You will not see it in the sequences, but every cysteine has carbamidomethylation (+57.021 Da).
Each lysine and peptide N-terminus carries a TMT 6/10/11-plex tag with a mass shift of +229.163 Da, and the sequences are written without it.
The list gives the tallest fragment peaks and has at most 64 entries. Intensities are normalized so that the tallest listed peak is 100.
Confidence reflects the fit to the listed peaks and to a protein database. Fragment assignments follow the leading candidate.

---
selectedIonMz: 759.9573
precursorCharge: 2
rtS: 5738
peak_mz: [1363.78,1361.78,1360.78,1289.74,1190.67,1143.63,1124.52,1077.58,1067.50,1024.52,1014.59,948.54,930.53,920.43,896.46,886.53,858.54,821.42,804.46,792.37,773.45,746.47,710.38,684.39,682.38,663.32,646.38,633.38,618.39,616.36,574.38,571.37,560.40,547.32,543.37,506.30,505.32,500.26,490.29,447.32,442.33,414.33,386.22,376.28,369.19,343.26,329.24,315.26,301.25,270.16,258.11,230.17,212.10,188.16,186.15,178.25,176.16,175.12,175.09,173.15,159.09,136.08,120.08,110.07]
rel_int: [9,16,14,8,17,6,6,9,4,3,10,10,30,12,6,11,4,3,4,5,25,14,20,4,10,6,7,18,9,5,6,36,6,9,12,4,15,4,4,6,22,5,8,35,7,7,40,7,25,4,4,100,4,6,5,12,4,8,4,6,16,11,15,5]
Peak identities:
159.09: Imm-W
230.17: tag ion
258.11: int QE
301.25: a1
329.24: b1
376.28: y1
414.33: a2
442.33: b2
505.32: y2
543.37: a3
571.37: b3
616.36: y3-17
633.38: y3
746.47: y4
773.45: b4
858.54: a5
886.53: b5
930.53: y5-18
948.54: y5
1014.59: b6
1077.58: y6
1143.63: b7
1190.67: y7
Sequences that fit:
#1 VLEW(ox)LQEK: 90%
PTMs: oxidation on W4
Chemical formula: C65[13C]8H117N13[15N]2O19
Calculated mass: 1517.8859 Da
Matched intensity: 61%
Cleavages seen: 7 of 7
Organism: Desulfitobacterium hafniense
Observed mass: 1517.900 Da
Order taken from the database: none

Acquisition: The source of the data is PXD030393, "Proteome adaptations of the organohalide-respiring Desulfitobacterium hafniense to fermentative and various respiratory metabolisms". The sample material stems from Desulfitobacterium hafniense DCB-2. The sample: strain: DCB-2; material: cells; extract: OFF-Gel peptide fraction; fraction: 02. Protease used: trypsin. The instrument in this experiment was Orbitrap Fusion Lumos; ions were fragmented by HCD.